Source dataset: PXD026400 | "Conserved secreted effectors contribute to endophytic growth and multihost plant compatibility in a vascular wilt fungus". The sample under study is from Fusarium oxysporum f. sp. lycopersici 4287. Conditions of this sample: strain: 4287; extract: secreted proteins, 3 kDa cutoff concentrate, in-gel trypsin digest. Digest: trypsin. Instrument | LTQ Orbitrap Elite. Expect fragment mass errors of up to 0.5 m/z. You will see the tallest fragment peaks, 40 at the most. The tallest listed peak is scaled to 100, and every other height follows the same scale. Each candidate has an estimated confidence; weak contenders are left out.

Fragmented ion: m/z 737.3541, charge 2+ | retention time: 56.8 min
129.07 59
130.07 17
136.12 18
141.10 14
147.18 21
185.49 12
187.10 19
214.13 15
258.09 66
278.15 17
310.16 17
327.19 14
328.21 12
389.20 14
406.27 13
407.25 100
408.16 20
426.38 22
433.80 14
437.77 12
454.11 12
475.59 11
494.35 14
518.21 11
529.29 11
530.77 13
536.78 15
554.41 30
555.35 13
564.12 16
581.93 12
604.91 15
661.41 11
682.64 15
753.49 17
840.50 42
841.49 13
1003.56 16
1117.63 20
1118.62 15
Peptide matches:
  AGEVNYSAQFPYK - 0.99
Elemental formula: C68H96N16O21
Calculated monoisotopic mass: 1472.6936 Da
Mass error: +0.0 ppm
Backbone bonds with an ion: 10 of 12
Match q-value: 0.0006
Protein: Yeast cell wall synthesis Kre9/Knh1-like N-terminal domain-containing protein (FOXG_00537, A0A0J9U5T6)
Position in protein: 92-104
Organism: Fusarium oxysporum
Order taken from the database: A1-G2, A8-Q9
Assigned peaks:
129.07 59 b2
130.07 17 ?
136.12 18 imm. Y
141.10 14 ?
147.18 21 y1
185.49 12 ?
187.10 19 ?
214.13 15 ?
258.09 66 b3
278.15 17 ?
310.16 17 y2
327.19 14 ?
328.21 12 ?
389.20 14 y3-18
406.27 13 ?
407.25 100 y3
408.16 20 y3 M+1
426.38 22 ?
433.80 14 ?
437.77 12 ?
454.11 12 ?
475.59 11 ?
494.35 14 ?
518.21 11 ?
529.29 11 ?
530.77 13 ?
536.78 15 ?
554.41 30 y4
555.35 13 y4 M+1
564.12 16 ?
581.93 12 ?
604.91 15 ?
661.41 11 ?
682.64 15 ?
753.49 17 y6
840.50 42 y7
841.49 13 y7 M+1
1003.56 16 y8
1117.63 20 y9
1118.62 15 y9 M+1